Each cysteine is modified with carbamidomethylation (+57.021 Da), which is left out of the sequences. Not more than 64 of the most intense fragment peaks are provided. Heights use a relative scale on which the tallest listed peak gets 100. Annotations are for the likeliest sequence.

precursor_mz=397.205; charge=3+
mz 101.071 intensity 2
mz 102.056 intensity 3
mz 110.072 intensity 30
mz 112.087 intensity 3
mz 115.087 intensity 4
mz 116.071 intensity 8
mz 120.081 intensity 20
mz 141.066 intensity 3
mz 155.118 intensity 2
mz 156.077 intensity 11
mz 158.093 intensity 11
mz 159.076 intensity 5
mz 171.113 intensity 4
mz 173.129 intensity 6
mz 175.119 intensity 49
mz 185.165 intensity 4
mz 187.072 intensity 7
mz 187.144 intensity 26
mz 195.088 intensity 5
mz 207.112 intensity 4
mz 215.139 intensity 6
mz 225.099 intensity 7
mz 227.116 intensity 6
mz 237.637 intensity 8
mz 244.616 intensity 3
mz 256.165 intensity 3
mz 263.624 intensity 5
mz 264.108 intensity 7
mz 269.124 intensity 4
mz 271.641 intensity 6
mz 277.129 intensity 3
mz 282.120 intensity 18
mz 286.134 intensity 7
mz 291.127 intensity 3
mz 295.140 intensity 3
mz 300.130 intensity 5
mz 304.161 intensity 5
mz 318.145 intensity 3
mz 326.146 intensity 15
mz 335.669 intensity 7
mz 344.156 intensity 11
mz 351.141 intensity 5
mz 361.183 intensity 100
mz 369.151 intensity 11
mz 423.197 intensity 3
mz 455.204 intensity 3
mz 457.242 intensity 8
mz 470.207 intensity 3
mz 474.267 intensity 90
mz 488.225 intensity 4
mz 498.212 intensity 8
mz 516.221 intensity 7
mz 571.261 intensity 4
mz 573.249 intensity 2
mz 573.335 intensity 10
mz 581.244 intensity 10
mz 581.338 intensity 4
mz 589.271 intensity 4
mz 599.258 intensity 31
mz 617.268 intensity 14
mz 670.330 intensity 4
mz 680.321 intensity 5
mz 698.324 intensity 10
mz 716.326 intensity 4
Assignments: 175.119 (y(1)) | 304.161 (y(2)) | 361.183 (y(3)) | 474.267 (y(4)) | 237.637 (y(4)^2) | 573.335 (y(5)) | 282.120 (b(3)) | 369.151 (b(4)) | 516.221 (b(5)) | 617.268 (b(6)) | 158.093 (y(1)-17) | 344.156 (y(3)-17) | 457.242 (y(4)-17) | 264.108 (b(3)-18) | 351.141 (b(4)-18) | 498.212 (b(5)-18) | 599.258 (b(6)-18) | 300.130 (b(6)-18^2) | 698.324 (b(7)-18) | 488.225 (a(5)) | 589.271 (a(6)) | 159.076 (int GE-28) | 171.113 (int LG) | 187.072 (int GE) | 195.088 (int GH) | 225.099 (int HS) | 102.056 (immonium E) | 110.072 (immonium H) | 112.087 (immonium R-17) | 120.081 (immonium F)
Candidate: SGHSFTVLGER (almost certain)
Mods: none | Formula: C51H80N16O17 | Monoisotopic mass: 1188.5887 Da | Bonds covered: 8 of 10 | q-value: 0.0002 | Order taken from the database: S1-H3

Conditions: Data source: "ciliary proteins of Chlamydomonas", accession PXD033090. Biological source: Chlamydomonas reinhardtii. Experimental condition: strain: 21gr (CC-1690, mt+); genotype: wild type; material: cilia. Protease used: trypsin. Precursors were fragmented using HCD; instrument: Q Exactive HF.